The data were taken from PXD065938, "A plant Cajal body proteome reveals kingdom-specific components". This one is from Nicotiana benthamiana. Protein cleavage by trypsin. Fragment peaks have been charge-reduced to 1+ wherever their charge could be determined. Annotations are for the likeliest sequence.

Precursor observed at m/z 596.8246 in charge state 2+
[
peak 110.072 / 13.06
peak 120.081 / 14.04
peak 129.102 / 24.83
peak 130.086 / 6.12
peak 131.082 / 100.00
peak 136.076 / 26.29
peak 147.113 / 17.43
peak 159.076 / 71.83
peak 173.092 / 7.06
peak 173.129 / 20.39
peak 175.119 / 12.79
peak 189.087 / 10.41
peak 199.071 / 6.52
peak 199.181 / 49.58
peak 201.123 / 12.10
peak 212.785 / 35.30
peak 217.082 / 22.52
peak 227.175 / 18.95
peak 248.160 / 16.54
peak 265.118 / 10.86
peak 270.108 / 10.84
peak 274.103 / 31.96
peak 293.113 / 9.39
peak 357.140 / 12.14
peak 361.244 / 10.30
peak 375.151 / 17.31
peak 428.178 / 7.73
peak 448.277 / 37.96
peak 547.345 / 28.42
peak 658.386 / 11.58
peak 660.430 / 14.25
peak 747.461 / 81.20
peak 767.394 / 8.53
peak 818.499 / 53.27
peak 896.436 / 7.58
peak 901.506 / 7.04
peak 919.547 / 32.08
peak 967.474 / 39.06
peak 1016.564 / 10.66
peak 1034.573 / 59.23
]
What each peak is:
  147.113 y1 +K
  248.160 y2 +T
  361.244 y3 +L
  448.277 y4 +S
  547.345 y5 +V
  660.430 y6 +L
  747.461 y7 +S
  818.499 y8 +A
  919.547 y9 +T
  1034.573 y10 +D
  159.076 b2 +SA
  274.103 b3 +D
  375.151 b4 +T
  129.102 y1-H2O
  130.086 y1-NH3
  1016.564 y10-H2O
  357.140 b4-H2O
  428.178 b5-H2O
  131.082 a2
  173.092 int. TA
  173.129 int. SL-CO
  189.087 int. DT-CO
  199.071 int. DT-H2O
  201.123 int. SL
  217.082 int. DT
Top hit: SADTASLVSLTK (99%)
PTMs: none
Molecular formula: C50H89N13O20
Matched intensity: 72%
Bonds covered: 10 of 11
From protein: YTH domain-containing family protein (LOC104224524, A0A1U7W385)
Residues: 544-555